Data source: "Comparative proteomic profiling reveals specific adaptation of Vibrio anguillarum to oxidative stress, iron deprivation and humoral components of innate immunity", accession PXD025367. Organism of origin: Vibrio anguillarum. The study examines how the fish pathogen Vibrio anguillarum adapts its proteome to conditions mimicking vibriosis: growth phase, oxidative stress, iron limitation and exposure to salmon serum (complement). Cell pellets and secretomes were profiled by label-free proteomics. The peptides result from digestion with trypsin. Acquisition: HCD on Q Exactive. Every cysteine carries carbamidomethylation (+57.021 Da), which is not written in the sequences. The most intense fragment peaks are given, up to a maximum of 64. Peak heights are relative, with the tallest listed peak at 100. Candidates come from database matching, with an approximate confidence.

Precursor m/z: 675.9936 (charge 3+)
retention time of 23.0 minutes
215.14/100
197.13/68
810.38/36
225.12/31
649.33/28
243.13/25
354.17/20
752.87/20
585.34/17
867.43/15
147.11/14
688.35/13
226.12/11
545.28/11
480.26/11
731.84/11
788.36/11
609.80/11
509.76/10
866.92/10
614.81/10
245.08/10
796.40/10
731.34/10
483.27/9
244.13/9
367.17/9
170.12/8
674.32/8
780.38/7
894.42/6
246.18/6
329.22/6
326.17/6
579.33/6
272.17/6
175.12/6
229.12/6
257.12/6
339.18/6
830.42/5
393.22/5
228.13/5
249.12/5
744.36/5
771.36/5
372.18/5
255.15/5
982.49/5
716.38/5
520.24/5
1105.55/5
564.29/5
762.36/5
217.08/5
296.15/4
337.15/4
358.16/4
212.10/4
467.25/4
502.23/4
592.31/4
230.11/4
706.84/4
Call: EIELEDKFQNMGAQM[+15.9949]VK (confident)
Chemical formula: C86H140N22O30S2 | Mass error: +2.1 ppm | Intensity explained: 44% | Cleavages seen: 11 of 16 | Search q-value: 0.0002 | Organism: Vibrio anguillarum | Observed mass: 2024.959 Da | Residues whose order the peaks leave open: E1-I2, D6-Q9, A13-Q14
Fragment matches: 147.11 is y1, 246.18 is y2, 393.22 is y3, 592.31 is y5, 649.33 is y6, 780.38 is y7, 894.42 is y8, 706.84 is y12^2+, 771.36 is y13^2+, 243.13 is b2, 372.18 is b3, 329.22 is y3-CH4SO, 585.34 is y6-CH4SO, 716.38 is y7-CH4SO, 830.42 is y8-CH4SO, 1105.55 is y10-CH4SO, 762.36 is y13-H2O^2+, 225.12 is b2-H2O, 354.17 is b3-H2O, 467.25 is b4-H2O, 215.14 is a2, 257.12 is internal GAQ, 358.16 is internal LED, 520.24 is internal EDKF
Probable second peptide in the scan: TGAHLVSTHNAEENNALDEFTQWSSRPNPR [z=5] - 175.12 is y1, 230.11 is b3, 272.17 is y2, 367.17 is b4, 480.26 is b5, 483.27 is y4, 579.33 is b6